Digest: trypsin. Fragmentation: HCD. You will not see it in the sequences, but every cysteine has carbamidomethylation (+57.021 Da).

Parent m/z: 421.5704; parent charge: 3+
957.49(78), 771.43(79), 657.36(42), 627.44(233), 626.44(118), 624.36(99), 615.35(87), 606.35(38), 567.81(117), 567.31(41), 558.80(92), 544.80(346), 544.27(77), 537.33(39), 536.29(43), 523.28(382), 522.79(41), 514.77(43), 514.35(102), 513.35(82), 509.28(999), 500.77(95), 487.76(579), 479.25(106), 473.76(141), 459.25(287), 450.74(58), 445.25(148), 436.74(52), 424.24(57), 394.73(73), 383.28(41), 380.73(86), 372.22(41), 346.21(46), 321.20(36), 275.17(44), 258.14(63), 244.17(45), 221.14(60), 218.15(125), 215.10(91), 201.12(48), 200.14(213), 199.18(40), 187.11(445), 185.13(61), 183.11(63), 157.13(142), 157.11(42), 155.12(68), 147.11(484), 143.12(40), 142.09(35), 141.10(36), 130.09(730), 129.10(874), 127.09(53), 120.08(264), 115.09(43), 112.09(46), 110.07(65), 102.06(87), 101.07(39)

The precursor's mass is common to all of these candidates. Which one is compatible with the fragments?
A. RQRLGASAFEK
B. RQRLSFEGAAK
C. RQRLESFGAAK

B, that is, RQRLSFEGAAK.

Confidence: almost certain
Matched peaks: 147.11 is y(1), 218.15 is y(2), 346.21 is y(4), 221.14 is b(3)++, 321.20 is b(5)++, 394.73 is b(6)++, 459.25 is b(7)++, 487.76 is b(8)++, 523.28 is b(9)++, 558.80 is b(10)++, 129.10 is y(1)-H2O, 130.09 is y(1)-NH3, 200.14 is y(2)-H2O, 201.12 is y(2)-NH3, 544.80 is y(10)-H2O++, 424.24 is b(3)-NH3, 537.33 is b(4)-NH3, 624.36 is b(5)-NH3, 771.43 is b(6)-NH3, 450.74 is b(7)-NH3++, 957.49 is b(8)-NH3, 479.25 is b(8)-NH3++, 514.77 is b(9)-NH3++, 101.07 is Imm-Q, 102.06 is Imm-E, 112.09 is Imm-R-NH3, 120.08 is Imm-F